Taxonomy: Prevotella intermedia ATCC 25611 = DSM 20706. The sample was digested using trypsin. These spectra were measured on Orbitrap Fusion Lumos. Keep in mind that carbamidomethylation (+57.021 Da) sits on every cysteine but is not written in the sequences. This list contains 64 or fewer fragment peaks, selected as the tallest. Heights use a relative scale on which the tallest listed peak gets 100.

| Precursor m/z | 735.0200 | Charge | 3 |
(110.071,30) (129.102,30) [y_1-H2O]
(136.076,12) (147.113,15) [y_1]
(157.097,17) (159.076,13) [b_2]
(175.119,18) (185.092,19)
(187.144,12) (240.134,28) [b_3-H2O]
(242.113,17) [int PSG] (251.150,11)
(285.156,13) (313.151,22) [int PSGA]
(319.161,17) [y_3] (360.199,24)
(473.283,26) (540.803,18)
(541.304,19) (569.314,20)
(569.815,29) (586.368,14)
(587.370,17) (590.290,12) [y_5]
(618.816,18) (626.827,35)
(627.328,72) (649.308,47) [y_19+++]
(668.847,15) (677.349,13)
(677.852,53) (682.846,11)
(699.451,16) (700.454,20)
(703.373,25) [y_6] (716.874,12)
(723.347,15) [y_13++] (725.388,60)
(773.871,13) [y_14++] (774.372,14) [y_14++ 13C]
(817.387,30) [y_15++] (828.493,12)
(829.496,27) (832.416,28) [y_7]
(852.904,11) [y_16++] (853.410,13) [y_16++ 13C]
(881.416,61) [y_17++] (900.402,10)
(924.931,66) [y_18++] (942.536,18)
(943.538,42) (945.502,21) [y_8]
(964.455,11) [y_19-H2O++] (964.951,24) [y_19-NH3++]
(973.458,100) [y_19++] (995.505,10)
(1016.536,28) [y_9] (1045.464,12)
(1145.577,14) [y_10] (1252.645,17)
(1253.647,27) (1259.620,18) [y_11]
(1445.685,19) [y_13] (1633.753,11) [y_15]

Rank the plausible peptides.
{"ASVPSGASTGENEALELRDGDK": "99%"}